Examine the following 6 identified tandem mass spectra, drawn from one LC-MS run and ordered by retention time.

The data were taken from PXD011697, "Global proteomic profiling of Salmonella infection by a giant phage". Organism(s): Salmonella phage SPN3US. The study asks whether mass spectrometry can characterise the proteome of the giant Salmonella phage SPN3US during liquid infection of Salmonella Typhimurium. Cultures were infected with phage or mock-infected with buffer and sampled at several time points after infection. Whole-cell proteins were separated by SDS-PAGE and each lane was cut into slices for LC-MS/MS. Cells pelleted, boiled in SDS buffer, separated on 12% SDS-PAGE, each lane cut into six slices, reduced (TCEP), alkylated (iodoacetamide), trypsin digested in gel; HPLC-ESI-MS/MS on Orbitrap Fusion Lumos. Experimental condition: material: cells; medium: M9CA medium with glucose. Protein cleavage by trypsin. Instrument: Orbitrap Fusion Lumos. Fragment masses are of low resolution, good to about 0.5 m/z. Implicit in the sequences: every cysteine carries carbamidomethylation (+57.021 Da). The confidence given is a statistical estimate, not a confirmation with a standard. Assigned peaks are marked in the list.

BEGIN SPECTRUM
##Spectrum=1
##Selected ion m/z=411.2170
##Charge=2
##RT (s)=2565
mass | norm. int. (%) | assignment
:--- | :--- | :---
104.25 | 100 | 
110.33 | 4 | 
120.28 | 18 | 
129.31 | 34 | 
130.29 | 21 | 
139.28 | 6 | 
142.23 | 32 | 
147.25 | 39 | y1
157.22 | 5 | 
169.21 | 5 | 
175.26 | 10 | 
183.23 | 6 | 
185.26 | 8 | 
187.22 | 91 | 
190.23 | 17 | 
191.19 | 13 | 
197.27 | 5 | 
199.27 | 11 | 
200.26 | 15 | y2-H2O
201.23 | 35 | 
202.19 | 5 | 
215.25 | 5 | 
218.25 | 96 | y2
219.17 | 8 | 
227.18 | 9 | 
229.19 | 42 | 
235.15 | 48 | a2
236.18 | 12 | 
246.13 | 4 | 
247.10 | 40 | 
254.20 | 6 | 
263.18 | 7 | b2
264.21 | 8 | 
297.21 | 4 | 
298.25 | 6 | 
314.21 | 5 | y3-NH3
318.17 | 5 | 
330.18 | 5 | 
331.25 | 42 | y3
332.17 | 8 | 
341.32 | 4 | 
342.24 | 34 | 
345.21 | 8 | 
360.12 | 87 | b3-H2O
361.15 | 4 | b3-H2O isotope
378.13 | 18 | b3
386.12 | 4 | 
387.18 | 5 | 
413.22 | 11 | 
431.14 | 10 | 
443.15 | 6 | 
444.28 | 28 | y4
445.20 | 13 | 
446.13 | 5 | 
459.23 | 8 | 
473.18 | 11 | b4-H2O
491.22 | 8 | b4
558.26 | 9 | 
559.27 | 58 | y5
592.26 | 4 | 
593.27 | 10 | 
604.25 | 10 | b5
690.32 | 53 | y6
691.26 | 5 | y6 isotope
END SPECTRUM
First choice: MMDLIAK
Assignment confidence: confident
Modifications: none; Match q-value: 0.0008; Neutral mass: 820.419 Da

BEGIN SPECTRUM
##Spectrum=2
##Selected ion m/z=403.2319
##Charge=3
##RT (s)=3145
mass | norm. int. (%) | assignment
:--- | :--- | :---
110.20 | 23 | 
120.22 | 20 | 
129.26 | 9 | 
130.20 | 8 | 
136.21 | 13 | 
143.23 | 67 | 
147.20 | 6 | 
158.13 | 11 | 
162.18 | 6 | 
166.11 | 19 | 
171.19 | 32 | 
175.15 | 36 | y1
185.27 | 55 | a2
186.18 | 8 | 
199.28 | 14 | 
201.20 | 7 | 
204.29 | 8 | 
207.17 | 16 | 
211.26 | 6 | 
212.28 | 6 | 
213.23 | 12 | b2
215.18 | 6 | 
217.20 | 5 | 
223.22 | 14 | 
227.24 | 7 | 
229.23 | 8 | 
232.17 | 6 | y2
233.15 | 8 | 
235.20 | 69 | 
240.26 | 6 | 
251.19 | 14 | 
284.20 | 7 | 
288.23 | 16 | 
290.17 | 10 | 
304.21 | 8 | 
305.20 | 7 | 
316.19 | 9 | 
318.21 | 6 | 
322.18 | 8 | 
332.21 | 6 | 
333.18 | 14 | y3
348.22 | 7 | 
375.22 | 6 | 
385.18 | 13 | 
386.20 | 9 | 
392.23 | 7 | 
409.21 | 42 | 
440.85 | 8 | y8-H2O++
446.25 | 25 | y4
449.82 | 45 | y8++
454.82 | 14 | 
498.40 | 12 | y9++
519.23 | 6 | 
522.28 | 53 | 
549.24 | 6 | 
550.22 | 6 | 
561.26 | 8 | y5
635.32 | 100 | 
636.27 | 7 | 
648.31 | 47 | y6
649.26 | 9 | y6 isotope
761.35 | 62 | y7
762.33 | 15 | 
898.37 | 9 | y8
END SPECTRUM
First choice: VLPHLSDLTGR
Assignment confidence: confident
Modifications: none; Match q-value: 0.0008; Neutral mass: 1206.674 Da

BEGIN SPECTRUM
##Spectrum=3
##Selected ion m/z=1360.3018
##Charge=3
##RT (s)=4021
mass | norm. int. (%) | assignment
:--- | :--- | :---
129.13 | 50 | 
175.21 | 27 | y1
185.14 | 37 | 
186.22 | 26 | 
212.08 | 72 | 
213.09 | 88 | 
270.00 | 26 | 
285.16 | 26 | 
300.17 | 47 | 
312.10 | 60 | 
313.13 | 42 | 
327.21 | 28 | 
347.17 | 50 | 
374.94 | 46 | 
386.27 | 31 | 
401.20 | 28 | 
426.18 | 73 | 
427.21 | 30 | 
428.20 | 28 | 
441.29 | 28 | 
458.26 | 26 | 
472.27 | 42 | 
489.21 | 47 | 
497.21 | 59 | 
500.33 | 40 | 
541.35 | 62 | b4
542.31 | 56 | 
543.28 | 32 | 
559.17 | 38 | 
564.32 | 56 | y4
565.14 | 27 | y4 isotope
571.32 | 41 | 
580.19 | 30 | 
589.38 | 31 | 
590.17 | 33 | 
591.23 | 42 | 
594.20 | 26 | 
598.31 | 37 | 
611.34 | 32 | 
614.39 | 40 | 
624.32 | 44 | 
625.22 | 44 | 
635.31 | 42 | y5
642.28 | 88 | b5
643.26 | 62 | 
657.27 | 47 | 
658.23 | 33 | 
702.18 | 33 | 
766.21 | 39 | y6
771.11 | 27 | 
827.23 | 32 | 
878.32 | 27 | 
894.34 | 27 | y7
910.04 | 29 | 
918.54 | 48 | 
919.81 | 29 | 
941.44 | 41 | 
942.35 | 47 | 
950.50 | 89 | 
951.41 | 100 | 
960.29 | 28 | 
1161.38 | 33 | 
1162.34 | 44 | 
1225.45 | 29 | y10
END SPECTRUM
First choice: KLWLTPSQQTDGINPDVNATPGGYNSVSDEQMANQM[Oxidation]R
Assignment confidence: probable
Modifications: oxidation on M36; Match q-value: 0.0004; Neutral mass: 4077.884 Da

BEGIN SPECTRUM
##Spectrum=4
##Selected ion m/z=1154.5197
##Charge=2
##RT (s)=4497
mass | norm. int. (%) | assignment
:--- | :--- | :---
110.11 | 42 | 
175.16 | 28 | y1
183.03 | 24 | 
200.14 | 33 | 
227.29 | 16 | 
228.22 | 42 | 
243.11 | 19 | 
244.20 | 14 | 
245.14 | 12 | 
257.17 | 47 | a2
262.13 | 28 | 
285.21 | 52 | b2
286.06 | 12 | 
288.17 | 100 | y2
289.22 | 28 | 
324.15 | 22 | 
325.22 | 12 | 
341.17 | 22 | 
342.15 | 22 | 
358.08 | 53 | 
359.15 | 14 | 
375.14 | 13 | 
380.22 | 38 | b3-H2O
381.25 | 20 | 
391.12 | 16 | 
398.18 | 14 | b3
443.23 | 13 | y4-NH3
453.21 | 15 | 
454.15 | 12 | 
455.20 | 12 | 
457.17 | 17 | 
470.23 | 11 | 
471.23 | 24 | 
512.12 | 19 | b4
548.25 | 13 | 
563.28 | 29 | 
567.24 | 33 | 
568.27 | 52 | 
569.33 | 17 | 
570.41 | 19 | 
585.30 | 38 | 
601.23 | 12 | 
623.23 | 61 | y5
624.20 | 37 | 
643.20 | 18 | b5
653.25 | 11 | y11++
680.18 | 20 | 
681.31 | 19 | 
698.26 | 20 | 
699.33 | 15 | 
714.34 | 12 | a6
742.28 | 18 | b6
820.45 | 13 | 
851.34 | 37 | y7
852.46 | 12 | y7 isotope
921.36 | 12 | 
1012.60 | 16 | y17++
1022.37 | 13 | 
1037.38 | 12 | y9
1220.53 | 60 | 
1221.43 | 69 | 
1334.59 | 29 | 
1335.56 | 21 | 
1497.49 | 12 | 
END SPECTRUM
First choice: HFLNMVCTHMADLDYGDLR
Assignment confidence: confident
Modifications: only the fixed ones; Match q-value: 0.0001; Neutral mass: 2307.025 Da

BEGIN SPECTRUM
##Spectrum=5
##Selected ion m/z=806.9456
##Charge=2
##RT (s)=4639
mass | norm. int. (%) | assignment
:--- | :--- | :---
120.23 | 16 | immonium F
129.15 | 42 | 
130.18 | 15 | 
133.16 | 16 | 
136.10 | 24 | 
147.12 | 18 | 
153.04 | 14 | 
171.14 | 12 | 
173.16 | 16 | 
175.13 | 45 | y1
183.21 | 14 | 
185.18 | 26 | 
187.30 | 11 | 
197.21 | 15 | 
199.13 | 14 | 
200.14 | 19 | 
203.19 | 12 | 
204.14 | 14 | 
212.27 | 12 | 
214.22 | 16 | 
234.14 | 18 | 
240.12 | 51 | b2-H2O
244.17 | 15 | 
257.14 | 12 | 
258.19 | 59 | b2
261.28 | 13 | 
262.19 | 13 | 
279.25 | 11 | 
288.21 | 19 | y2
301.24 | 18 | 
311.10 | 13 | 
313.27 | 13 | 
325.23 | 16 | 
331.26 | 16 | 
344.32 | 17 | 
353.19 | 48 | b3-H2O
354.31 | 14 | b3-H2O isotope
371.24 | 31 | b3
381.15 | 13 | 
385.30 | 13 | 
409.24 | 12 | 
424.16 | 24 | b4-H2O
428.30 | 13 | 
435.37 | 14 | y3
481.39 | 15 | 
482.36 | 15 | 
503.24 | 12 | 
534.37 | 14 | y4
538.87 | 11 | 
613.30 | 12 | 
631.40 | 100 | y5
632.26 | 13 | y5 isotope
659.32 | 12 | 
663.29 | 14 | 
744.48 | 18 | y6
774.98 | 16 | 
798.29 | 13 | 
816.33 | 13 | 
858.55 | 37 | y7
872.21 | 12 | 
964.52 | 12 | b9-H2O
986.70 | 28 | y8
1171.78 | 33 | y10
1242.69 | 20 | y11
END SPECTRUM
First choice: EQLAGQQNIPVFLR
Assignment confidence: confident
Modifications: none; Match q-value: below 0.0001; Neutral mass: 1611.877 Da

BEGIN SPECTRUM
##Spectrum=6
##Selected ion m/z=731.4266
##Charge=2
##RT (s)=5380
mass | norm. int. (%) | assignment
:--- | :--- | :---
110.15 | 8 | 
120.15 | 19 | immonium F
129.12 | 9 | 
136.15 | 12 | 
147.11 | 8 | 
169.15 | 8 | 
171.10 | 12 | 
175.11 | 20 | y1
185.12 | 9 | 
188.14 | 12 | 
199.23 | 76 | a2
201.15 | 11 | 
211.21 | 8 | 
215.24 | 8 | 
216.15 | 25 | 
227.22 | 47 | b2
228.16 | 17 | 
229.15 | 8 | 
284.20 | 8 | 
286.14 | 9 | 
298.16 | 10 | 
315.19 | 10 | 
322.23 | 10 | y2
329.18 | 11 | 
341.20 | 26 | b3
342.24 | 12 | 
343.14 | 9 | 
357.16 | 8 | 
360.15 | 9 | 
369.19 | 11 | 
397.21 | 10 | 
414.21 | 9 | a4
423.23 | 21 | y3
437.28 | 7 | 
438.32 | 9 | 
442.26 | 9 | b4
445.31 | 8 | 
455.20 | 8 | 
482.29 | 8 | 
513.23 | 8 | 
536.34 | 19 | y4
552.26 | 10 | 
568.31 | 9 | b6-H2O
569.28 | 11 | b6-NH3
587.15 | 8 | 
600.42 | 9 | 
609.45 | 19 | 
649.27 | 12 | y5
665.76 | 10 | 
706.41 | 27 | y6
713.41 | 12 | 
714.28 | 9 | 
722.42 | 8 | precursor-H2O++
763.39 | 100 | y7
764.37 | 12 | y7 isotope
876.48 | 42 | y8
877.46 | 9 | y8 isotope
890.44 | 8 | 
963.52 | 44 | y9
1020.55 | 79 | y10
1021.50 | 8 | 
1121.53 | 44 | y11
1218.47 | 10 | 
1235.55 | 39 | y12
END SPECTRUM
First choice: LLNTGSLGGLLTFR
Assignment confidence: confident
Modifications: none; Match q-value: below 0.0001; Neutral mass: 1460.839 Da